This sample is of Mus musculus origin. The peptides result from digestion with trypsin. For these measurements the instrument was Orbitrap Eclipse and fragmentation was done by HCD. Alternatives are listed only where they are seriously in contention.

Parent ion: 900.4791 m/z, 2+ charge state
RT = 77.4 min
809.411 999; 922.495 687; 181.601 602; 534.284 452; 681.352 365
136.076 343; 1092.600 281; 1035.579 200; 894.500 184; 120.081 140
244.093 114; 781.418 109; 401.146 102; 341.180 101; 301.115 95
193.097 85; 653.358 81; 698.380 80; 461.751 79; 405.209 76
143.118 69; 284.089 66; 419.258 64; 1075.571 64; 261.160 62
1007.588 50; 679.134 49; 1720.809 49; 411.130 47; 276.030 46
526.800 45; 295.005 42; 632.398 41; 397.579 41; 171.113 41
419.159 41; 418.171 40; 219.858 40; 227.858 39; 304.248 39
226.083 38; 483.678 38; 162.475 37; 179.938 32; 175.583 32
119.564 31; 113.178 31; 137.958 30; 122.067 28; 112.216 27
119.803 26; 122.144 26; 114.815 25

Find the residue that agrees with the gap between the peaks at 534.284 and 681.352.
The gap comes to 147.068. The residue that fits is phenylalanine (F), residue mass 147.068.

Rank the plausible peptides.
[TMTpro]-NDFQLIGIQDGYL
Probability: 0.99

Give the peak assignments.
120.08 → Imm-F
136.08 → Imm-Y
143.12 → internal-IG-CO
171.11 → internal-IG
244.09 → internal-QD
301.12 → internal-QDG
419.26 → b1
534.28 → b2
653.36 → a3
681.35 → b3
781.42 → a4
809.41 → b4
894.50 → a5
922.50 → b5
1007.59 → a6
1035.58 → b6
1075.57 → b7-NH3
1092.60 → b7

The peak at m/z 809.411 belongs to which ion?
m/z 809.411, ion b4, the first 4 residues (NDFQ), charge 1+.

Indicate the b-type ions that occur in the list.
b1, b2, b3, b4, b5, b6 and b7.

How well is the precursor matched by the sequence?
m/z calculated: 900.4786. Resulting error: +0.6 ppm.

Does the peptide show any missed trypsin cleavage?
Zero.